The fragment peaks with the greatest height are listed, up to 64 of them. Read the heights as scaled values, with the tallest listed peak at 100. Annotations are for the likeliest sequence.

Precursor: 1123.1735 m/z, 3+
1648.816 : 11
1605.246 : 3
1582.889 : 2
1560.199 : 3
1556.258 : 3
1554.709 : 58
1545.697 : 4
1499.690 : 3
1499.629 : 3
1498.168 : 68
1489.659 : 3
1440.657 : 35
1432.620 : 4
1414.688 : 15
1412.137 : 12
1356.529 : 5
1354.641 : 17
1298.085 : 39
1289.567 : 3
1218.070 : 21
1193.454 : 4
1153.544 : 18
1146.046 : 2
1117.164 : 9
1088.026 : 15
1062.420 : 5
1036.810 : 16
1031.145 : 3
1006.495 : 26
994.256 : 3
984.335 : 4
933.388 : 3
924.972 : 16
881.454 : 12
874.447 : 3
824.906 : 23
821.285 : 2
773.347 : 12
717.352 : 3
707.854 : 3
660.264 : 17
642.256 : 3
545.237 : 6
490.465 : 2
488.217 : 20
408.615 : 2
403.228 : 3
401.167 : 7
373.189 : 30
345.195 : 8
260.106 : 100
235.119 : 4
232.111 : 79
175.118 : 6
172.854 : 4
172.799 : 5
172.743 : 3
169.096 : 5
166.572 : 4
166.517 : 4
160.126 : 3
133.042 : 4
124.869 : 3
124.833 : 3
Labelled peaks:
y1: 175.118
y3: 403.228
y6: 717.352
y12: 1414.688
y12(2+): 707.854
y14: 1648.816
y14(2+): 824.906
y15(2+): 881.454
y16(2+): 924.972
y17(2+): 1006.495
y18(2+): 1088.026
y19(2+): 1153.544
y20(2+): 1218.070
y21(2+): 1298.085
y22(2+): 1354.641
y23(2+): 1412.137
y24(2+): 1440.657
y25(2+): 1498.168
y26(2+): 1554.709
y26(3+): 1036.810
b2: 260.106
b3: 373.189
b4: 488.217
b5: 545.237
b6: 660.264
b7: 773.347
b8: 933.388
b9: 1062.420
b10: 1193.454
b11: 1356.529
y21-17(2+): 1289.567
y25-17(2+): 1489.659
y26-18(2+): 1545.697
b6-18: 642.256
a1: 133.042
a2: 232.111
a3: 345.195
prec-18(3+): 1117.164
internal PH: 235.119
internal IDGD: 401.167
ID: C(+57.02)VIDGDLC(+57.02)EMYYSLPHPVQEMIANELDR [99%]
Modified residues: carbamidomethylation on C1 and carbamidomethylation on C8
Elemental formula: C144H223N37O48S4
Cleavages seen: 17 of 27
Protein match: Pre-mRNA-splicing factor prp12 (prp12, Q9UTT2)
Organism: Schizosaccharomyces pombe
Measured neutral mass: 3366.499 Da

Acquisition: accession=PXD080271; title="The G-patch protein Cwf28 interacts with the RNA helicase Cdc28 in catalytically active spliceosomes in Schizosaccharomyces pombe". This one is from Schizosaccharomyces pombe. Sample details: strain: h- cwf28-TAP::KanMX4; genotype: Cwf28 C-terminally TAP-tagged; material: tandem affinity purification eluate from cells; treatment: bait: Cwf28-TAP; medium: YE + 5S, 32 °C; extract: tandem affinity purification, tryptic digest. Peptides were produced with trypsin as the protease. Measured on LTQ Orbitrap Elite (HCD).